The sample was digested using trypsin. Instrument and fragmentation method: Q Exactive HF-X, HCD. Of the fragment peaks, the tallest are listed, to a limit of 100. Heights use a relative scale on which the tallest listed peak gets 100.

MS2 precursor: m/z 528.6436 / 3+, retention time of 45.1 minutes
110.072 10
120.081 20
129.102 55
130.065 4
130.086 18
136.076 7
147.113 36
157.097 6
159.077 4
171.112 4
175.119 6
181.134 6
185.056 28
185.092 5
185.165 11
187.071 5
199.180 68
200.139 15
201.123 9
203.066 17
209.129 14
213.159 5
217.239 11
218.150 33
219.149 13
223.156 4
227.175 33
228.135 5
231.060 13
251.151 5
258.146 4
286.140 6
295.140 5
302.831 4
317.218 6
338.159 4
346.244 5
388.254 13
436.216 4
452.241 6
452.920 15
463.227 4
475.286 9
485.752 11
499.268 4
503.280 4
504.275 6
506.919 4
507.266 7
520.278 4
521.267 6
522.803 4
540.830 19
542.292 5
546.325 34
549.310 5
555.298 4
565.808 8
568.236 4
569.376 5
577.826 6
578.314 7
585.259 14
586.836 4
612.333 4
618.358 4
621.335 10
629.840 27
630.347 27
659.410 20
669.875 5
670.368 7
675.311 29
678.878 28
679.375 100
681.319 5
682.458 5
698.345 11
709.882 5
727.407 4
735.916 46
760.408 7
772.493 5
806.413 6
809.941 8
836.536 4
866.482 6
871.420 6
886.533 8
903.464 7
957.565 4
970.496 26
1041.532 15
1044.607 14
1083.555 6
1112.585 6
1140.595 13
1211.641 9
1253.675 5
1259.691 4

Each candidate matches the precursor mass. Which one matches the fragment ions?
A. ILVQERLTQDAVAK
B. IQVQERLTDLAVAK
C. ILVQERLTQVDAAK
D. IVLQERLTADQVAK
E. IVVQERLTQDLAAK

The answer is A. Counting the matched b and y ions gives 10 for A, 6 for B, 8 for C, 7 for D and 4 for E.

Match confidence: high
Labelled peaks: y1 147.113, y2 218.150, y3 317.218, y4 388.254, y5 503.280, y10^2 565.808, y11^2 629.840, y12^2 679.375, y13^2 735.916, b2 227.175, y1-H2O 129.102, y1-NH3 130.086, y2-H2O 200.139, y2-NH3 201.123, y12-H2O^2 670.368, y13-NH3^2 727.407, a2 199.180, int. DAV 286.140, y11^2 13C 630.347